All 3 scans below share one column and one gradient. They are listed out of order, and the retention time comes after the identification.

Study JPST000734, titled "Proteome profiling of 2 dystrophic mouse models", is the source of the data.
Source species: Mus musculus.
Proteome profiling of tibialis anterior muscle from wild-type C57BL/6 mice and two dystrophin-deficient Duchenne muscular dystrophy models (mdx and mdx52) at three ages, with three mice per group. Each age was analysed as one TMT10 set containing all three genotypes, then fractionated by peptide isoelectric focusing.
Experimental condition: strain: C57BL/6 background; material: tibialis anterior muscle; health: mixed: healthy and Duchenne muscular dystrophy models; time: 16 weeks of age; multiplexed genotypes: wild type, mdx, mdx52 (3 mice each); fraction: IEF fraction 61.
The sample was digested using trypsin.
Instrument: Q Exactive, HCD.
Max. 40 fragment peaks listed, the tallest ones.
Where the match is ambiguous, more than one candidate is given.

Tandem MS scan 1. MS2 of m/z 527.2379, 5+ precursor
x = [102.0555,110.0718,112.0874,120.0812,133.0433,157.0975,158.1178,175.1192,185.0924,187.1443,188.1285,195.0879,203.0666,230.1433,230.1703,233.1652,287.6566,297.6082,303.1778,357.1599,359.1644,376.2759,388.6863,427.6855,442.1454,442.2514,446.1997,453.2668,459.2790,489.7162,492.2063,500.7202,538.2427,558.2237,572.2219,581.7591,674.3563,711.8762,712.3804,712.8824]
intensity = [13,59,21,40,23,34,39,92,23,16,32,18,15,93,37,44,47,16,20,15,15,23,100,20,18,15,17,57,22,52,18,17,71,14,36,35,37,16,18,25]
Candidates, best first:
  LFHGHM[+15.9949]DEC[+57.0215]LTISPSDSDDQRR [fairly confident, 85%]
  LFH[+15.9949]GHMDEC[+57.0215]LTISPSDSDDQRR [doubtful, 5%]
  LFHGH[+15.9949]MDEC[+57.0215]LTISPSDSDDQRR [doubtful, 5%]
The doubt is over which residue is modified.
Peak assignments (first sequence):
mz,ion
388.69,y6^2+
230.14,y3^2+
175.12,y1
538.24,y9^2+
110.07,imm H
489.72,y8^2+
287.66,y4^2+
233.17,a2
120.08,imm F
572.22,b9^2+
581.76,y10^2+
157.10,SP-CO internal
133.04,imm C(cam)
185.09,SP internal
459.28,y3
112.09,imm R-NH3
427.69,b7^2+
195.09,HG internal
492.21,b8^2+
446.20,y7^2+
359.16,y9^3+
442.25,y3-NH3
203.07,SD internal
102.06,imm E
Eluted at 23.0 min

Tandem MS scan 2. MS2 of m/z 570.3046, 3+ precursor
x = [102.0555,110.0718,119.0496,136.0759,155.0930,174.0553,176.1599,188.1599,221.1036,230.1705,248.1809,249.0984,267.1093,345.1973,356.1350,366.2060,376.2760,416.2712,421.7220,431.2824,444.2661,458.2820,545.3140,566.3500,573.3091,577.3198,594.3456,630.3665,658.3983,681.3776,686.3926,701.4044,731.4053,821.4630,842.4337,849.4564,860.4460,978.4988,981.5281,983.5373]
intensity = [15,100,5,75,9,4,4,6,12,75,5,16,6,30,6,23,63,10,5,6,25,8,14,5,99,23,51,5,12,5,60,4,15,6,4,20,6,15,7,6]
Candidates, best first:
  [+229.1629]-DVELYEHW[+31.9898]K[+229.1629] [fairly confident, 90%]
Peak assignments:
mz,ion
110.07,imm H
573.31,b3
230.17,cleaved tag
136.08,imm Y
376.28,y1
686.39,b4
594.35,y2
345.20,b1
444.27,b2
577.32,y2-NH3
366.21,y3^2+
849.46,b5
249.10,EH-H2O internal
978.50,b6
102.06,imm E
731.41,y3
545.31,a3
658.40,a4
416.27,a2
821.46,a5
356.14,HW[+31.9898] internal
267.11,EH internal
860.45,y4
421.72,y4-H2O^2+
842.43,y4-H2O
Eluted at 40.2 min

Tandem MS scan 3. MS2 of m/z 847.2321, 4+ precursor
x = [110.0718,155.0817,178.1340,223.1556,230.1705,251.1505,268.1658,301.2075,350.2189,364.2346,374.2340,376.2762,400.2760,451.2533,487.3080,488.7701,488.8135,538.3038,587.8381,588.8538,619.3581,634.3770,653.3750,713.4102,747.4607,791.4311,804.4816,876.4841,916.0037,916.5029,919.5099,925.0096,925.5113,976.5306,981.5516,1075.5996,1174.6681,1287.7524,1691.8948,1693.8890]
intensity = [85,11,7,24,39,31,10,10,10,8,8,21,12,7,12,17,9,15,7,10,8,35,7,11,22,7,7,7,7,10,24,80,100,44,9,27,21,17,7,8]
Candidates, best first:
  [+229.1629]-AVSFIGN[+0.9840]GVVIHLPGLFEEAEK[+229.1629]NEK[+229.1629] [confident, 99%]
Peak assignments:
mz,ion
925.51,y12^2+ M+1
110.07,imm H
925.01,y12^2+
976.53,b8
230.17,cleaved tag
634.38,b4
251.15,IH internal
1075.60,b9
223.16,IH-CO internal
919.51,b7
747.46,b5
1174.67,b10
376.28,y1
1287.75,b11
400.28,b2
487.31,b3
155.08,PG internal
268.17,LPG internal
301.21,b1
588.85,y6^2+
350.22,VIH internal
916.50,y12-NH3^2+
981.55,y13^2+
488.81,y4^2+
364.23,IHL internal
619.36,y3
804.48,b6
791.43,y9^2+
876.48,y11^2+
916.00,y12-H2O^2+
653.38,y7^2+
Eluted at 57.1 min